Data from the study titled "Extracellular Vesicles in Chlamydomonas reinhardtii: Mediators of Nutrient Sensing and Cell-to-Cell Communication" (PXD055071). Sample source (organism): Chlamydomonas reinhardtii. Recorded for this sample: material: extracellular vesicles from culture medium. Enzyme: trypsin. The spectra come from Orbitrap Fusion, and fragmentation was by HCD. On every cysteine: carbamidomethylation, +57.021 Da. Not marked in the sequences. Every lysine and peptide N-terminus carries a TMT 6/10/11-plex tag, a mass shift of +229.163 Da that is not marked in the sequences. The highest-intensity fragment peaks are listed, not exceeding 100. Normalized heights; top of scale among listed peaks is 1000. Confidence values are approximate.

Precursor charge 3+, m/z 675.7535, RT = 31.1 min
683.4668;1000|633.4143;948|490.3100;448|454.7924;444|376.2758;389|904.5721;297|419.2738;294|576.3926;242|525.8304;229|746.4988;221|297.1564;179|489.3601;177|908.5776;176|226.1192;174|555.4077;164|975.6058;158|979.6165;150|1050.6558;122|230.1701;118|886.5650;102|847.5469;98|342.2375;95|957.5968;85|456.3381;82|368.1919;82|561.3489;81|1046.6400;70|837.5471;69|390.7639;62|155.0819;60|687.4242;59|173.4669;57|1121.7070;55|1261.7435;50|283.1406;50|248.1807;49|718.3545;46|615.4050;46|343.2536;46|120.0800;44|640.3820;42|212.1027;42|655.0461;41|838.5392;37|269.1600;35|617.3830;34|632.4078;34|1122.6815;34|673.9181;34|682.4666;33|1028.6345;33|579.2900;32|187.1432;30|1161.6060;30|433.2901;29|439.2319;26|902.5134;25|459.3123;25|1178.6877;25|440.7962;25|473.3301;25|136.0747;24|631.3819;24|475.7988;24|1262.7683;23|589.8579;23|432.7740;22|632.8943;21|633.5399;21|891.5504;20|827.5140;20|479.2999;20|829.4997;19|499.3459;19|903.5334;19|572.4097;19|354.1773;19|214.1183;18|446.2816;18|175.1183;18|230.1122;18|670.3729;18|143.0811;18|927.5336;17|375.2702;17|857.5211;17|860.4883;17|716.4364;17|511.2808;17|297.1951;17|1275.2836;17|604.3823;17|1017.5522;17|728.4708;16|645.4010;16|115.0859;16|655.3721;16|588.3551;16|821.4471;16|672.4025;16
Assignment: IIVQPGAAAAGTLGSLK (99%)
PTMs: only the fixed ones
Elemental formula: C86[13C]8H163N21[15N]2O25
Calculated mass: 2024.2400 Da
Precursor mass error: -0.6 ppm
Bond coverage: 15 of 16
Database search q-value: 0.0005
Source protein: ABC transporter domain-containing protein (CHLRE_17g721000v5, A0A2K3CQA6)
Order not fixed by the main ion series: P5-G6
Assignments: int. AA-CO at 115.0859, int. AA at 143.0811, int. PG at 155.0819, int. AGT-H2O at 212.1027, int. AAA at 214.1183, int. QP at 226.1192, int. AGT at 230.1122, intact tag at 230.1701, int. QPG at 283.1406, int. PGAA at 297.1564, b1 at 343.2536, int. QPGA at 354.1773, int. PGAAA at 368.1919, y1 at 376.2758, int. PGAAAA at 439.2319, b2 at 456.3381, y8-H2O^2 at 479.2999, y2 at 489.3601, b3 at 555.4077, y3 at 576.3926, y4-H2O at 615.4050, y4 at 633.4143, b4 at 683.4668, y5 at 746.4988, b6 at 837.5471, y6 at 847.5469, y7-H2O at 886.5650, b7-NH3 at 891.5504, y7 at 904.5721, b7 at 908.5776, y8-H2O at 957.5968, y8 at 975.6058, b8 at 979.6165, y9-H2O at 1028.6345, y9 at 1046.6400, b9 at 1050.6558, b12-H2O at 1261.7435